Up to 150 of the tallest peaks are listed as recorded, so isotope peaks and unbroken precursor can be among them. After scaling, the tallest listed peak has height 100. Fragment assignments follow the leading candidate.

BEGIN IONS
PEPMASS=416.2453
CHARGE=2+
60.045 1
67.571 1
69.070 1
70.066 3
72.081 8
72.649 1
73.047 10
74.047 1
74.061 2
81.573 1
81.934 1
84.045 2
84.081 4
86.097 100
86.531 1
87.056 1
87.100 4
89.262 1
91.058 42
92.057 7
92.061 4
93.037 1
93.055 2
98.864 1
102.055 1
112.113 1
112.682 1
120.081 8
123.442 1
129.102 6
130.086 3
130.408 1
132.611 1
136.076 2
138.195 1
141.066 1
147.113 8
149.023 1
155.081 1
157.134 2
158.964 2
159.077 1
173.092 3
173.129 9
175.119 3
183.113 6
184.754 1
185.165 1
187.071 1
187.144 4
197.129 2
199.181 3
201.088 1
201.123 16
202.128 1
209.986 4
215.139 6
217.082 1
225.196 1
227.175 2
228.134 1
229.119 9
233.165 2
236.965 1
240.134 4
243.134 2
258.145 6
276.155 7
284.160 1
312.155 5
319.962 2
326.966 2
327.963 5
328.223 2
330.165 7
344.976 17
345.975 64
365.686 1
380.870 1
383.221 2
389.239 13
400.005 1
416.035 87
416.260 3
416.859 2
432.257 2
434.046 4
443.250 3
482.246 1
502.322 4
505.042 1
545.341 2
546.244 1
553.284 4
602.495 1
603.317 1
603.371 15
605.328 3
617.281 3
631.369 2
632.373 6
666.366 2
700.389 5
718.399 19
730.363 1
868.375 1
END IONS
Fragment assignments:
ion	m/z
imm. L/I	86.097
y6	718.399
a2	201.123
y5	603.371
y3	389.239
b2	229.119
y1	147.113
b3	330.165
y2	276.155
internal-TI	215.139
y2-H2O	258.145
y1-H2O	129.102
b3-H2O	312.155
y6-H2O	700.389
imm. K-NH3	84.081
y4	502.322
imm. L/I+i	87.100
internal-TI-CO	187.144
y1-NH3	130.086
internal-IL-CO	199.181
b4	443.250
internal-IL	227.175
imm. T	74.061
internal-LE	243.134
internal-TI-H2O	197.129
internal-TIL	328.223
imm. E-H2O	84.045
imm. E	102.055
internal-DT	217.082
a2+i	202.128
Putative peptide: LDTILEK
How sure: 95%
Modifications: none
Chemical formula: C37H66N8O13
Mass error: +1.3 ppm
Cleavages seen: 6 of 6
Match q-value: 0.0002
Neutral mass: 830.476 Da

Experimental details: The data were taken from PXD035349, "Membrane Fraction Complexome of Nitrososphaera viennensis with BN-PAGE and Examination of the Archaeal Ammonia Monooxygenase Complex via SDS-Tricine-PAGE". Species of origin: Nitrososphaera viennensis EN76. Recorded for this sample: strain: EN76; material: membrane fraction; medium: freshwater medium with ammonium chloride and pyruvate; setting: continuous bioreactor culture; extract: n-dodecyl-beta-D-maltoside solubilised membrane proteins, gel bands. The digesting enzyme was trypsin. Source instrument: Q Exactive HF. The software merged each recognised isotope cluster into one peak at charge 1.